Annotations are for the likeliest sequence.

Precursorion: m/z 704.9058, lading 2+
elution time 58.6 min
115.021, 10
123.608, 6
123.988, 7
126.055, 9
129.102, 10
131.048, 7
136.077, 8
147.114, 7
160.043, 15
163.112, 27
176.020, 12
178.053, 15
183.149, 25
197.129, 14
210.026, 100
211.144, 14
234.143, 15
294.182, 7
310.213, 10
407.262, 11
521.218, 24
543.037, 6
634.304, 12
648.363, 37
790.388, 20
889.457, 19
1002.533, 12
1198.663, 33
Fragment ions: 147.114 is y1, 234.143 is y2, 521.218 is y5, 634.304 is y6, 790.388 is y8, 889.457 is y9, 1002.533 is y10, 1198.663 is y12, 648.363 is y13^2, 211.144 is b2, 407.262 is b4, 129.102 is y1-H2O, 183.149 is a2, 197.129 is PV internal, 294.182 is PPV internal, 310.213 is PVL internal
Ranking:
  LPPVLVGVLGN(deam)DSK	highly likely
Chemical formula: C64H109N15O20
Calculated monoisotopic mass: 1407.7973 Da
Matched intensity: 55%
Order not fixed by the main ion series: P3-V4, G7-V8, G10-D12

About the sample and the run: Enzymatic digestion was performed using trypsin. Peptides were fragmented with HCD and the spectra were recorded on Q Exactive.